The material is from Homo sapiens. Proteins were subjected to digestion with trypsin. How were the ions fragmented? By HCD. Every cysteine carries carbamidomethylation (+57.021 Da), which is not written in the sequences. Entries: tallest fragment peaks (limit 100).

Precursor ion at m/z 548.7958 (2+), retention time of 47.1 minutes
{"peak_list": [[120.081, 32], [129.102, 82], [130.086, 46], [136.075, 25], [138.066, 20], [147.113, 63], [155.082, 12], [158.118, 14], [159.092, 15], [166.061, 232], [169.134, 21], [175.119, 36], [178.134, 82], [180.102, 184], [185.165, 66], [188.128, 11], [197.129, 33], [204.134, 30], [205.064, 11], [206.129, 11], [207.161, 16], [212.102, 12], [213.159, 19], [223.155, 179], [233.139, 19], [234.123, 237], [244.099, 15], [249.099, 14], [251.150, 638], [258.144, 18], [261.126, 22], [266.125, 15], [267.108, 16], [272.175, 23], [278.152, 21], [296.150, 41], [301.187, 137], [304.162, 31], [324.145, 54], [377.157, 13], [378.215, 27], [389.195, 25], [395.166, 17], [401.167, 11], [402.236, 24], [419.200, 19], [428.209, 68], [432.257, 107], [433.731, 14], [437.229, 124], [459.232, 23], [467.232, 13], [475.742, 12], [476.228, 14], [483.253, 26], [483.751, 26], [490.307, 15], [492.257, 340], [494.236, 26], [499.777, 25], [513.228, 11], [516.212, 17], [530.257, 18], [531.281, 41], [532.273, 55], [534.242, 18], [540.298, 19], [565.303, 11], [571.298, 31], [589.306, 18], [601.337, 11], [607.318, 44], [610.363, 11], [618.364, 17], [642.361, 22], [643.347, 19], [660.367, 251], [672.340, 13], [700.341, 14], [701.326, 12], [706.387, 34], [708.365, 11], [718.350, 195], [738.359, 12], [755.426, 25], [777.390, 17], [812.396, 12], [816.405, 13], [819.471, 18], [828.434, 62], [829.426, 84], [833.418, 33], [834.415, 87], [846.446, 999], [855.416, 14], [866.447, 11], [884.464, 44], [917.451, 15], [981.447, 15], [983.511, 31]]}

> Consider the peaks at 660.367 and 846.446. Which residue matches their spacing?
The gap comes to 186.079. The residue that fits is tryptophan (W), residue mass 186.079.

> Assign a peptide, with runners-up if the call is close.
LHWIDREK
Est. probability: 0.99

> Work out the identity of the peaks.
y1-H2O 129.102; y1-NH3 130.086; y1 147.113; imm. W 159.092; a2 223.155; b2-H2O 233.139; b2 251.150; y2-H2O 258.144; HW-CO internal 296.150; HW internal 324.145; y3 432.257; b3 437.229; b7-NH3^2+ 467.232; b7^2+ 475.742; y7-H2O^2+ 483.253; y7-H2O^2+ iso1 483.751; y7^2+ 492.257; y4-NH3 530.257; WIDR internal 571.298; y5-H2O 642.361; y5-NH3 643.347; y5 660.367; y6-H2O 828.434; y6-NH3 829.426; y6 846.446; y7 983.511

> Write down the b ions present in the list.
b2, b3 and b7.

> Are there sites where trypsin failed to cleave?
1: after R6.

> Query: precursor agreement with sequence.
Calculation gives m/z 548.7985, hence an error of -5.0 ppm.